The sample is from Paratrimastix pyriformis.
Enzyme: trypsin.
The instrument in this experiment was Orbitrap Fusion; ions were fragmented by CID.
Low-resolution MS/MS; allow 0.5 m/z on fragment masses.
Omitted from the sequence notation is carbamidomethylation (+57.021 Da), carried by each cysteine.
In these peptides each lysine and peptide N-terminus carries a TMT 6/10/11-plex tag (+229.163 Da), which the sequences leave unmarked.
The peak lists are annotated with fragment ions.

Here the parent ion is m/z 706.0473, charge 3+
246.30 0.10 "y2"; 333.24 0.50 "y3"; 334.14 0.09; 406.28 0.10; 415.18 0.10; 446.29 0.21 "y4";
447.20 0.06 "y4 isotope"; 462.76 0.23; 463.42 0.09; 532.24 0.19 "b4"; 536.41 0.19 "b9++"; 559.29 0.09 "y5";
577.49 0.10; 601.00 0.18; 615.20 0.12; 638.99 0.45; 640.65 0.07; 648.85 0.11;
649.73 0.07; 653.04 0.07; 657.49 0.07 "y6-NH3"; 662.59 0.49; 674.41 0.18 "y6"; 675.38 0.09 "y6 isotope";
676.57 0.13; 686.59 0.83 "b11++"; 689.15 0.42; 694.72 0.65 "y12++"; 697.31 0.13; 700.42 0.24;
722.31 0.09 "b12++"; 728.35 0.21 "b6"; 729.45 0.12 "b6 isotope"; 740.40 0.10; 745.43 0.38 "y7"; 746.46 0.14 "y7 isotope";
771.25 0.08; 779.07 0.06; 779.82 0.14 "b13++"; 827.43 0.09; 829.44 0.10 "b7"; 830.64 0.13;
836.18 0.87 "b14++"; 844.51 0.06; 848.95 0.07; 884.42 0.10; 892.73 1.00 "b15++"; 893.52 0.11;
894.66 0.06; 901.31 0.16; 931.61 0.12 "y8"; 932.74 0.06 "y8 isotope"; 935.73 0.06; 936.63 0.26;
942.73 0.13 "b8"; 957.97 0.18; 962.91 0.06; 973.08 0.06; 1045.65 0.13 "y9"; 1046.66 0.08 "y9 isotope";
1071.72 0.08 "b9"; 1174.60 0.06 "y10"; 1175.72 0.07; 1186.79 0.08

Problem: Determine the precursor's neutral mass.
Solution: 2115.120 Da, calculated as (m/z − 1.00728) × 3.

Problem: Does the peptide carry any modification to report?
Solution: No.

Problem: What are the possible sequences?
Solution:
1. SGSAPVTLENWADLLSAR [confident, 99%]

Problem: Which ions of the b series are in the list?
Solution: b4, b6, b7, b8, b9, b11, b12, b13, b14 and b15.

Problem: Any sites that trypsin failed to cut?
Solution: The peptide contains none.

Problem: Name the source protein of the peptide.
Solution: Nucleolar protein NOP52/RRP1 (PAPYR_3521, A0ABQ8UQA2), residues 230 to 247.